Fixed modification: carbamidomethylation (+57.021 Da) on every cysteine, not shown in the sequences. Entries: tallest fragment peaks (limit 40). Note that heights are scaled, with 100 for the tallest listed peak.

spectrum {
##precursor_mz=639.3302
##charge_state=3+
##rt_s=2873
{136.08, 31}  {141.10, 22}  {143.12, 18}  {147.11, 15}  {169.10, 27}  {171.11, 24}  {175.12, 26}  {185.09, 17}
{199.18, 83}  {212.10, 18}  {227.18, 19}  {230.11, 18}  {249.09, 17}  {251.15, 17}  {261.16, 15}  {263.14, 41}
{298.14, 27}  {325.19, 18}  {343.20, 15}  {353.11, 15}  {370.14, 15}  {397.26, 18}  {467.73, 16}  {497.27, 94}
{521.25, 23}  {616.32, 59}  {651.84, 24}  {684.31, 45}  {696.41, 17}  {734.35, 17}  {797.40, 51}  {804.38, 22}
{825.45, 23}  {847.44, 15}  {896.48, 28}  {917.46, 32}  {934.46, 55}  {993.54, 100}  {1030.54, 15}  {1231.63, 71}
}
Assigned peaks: [(136.08, "imm Y"), (141.10, "int AP-CO"), (169.10, "int AP"), (175.12, "y1"), (185.09, "int PS"), (199.18, "a2"), (212.10, "int GTA-H2O"), (227.18, "b2"), (230.11, "int GTA"), (251.15, "int IH"), (467.73, "y7(2+)"), (521.25, "y4"), (616.32, "y10(2+)"), (651.84, "y11(2+)"), (684.31, "y5"), (797.40, "y6"), (934.46, "y7"), (1231.63, "y10")]
Peptide call: LLDNGTAPSIHLYTMNR
Probability correct: 99%
Modified residues: none
Theoretical neutral mass: 1914.9622 Da
Intensity explained: 51%
Cleavages seen: 8 of 16
Observed mass: 1914.969 Da
Stretches of unproven order: D3-T6, P8-I10, T14-N16
Further peaks fit a co-eluting peptide: GLIPAEVAEHLK (2+), giving y1 147.11, b2 171.11, y3 397.26, y6 696.41, y8 896.48, y9 993.54

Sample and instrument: Digestion of the proteins employed trypsin. Fragmented using HCD.